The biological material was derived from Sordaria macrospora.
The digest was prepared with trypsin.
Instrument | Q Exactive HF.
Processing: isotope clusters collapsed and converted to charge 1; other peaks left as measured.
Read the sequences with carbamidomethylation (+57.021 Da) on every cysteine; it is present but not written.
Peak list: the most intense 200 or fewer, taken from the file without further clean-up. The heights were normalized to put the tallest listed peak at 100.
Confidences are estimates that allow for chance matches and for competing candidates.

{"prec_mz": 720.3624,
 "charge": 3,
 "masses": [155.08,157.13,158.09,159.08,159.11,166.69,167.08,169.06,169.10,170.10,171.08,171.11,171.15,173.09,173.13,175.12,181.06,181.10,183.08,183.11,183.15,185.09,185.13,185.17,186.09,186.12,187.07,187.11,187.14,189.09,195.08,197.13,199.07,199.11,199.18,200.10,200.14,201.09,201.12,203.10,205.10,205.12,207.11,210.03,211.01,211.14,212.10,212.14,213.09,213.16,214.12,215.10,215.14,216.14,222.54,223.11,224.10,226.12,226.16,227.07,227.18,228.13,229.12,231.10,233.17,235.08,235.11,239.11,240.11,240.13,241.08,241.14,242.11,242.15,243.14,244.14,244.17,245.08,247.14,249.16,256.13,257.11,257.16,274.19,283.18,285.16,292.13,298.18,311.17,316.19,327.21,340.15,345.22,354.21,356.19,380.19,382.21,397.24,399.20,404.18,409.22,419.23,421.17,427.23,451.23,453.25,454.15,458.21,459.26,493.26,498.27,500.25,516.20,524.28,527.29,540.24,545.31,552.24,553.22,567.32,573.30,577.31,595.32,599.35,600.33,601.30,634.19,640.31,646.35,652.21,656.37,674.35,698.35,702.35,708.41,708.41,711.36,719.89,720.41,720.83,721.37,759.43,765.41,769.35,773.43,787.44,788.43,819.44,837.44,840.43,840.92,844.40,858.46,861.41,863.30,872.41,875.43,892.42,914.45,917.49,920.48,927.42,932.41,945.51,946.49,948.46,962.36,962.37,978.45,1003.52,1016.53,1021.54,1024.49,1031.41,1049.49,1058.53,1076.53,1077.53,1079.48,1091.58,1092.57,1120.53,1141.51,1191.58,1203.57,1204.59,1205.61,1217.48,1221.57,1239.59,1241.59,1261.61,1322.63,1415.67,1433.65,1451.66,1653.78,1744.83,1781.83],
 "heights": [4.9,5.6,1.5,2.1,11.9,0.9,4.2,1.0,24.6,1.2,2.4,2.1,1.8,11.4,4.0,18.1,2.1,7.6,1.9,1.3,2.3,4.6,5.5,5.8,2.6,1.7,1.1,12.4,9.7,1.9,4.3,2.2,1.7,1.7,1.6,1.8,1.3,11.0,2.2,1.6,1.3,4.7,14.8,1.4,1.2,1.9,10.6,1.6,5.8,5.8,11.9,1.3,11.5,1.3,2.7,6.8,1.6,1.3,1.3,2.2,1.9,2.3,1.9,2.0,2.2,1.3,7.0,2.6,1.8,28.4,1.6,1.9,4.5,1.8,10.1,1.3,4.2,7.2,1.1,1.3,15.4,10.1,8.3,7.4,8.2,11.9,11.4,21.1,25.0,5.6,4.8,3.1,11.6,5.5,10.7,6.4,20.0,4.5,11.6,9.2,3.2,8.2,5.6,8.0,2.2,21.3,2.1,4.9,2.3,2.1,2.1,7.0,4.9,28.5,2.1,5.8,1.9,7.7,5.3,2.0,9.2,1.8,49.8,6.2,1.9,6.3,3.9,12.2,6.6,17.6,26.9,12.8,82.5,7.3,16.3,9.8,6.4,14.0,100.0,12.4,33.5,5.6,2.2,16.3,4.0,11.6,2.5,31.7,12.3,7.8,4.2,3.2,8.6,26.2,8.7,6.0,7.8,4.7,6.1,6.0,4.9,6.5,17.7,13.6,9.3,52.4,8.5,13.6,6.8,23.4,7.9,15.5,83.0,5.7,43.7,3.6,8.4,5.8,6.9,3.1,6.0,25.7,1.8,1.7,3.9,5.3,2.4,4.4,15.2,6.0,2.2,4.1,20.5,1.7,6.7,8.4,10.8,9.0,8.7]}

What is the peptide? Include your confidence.
* PAAAAAAALETTATSYPTTHDK - very strong

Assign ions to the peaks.
169.10 -> b2 | 170.10 -> b2 M+1 | 200.10 -> y3^2 | 212.14 -> a3 | 214.12 -> internal-AAA | 240.13 -> b3 | 241.14 -> b3 M+1 | 242.11 -> y4-NH3^2 | 283.18 -> a4 | 285.16 -> internal-AAAA | 311.17 -> b4 | 327.21 -> internal-AAAL | 354.21 -> a5 | 382.21 -> b5 | 399.20 -> y3 | 453.25 -> b6 | 500.25 -> y4 | 524.28 -> b7 | 552.24 -> internal-PTTHD | 577.31 -> b8-H2O | 595.32 -> b8 | 601.30 -> y5 | 698.35 -> y6 | 708.41 -> b9 | 819.44 -> b10-H2O | 837.44 -> b10 | 861.41 -> y7 | 920.48 -> b11-H2O | 1021.54 -> b12-H2O | 1049.49 -> y9 | 1092.57 -> b13-H2O | 1120.53 -> y10 | 1203.57 -> y11-H2O | 1221.57 -> y11 | 1322.63 -> y12 | 1433.65 -> y13-H2O | 1451.66 -> y13

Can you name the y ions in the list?
y3, y4, y5, y6, y7, y9, y10, y11, y12 and y13.

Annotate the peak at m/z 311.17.
The peak at m/z 311.17 is assigned to b4, which represents the first 4 residues (PAAA), charge 1+.

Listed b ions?
b2, b3, b4, b5, b6, b7, b8, b9 and b10.

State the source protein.
methylmalonate-semialdehyde dehydrogenase (CoA acylating) (SMACR_04851, A0A8S8ZY10), residues 63 to 84.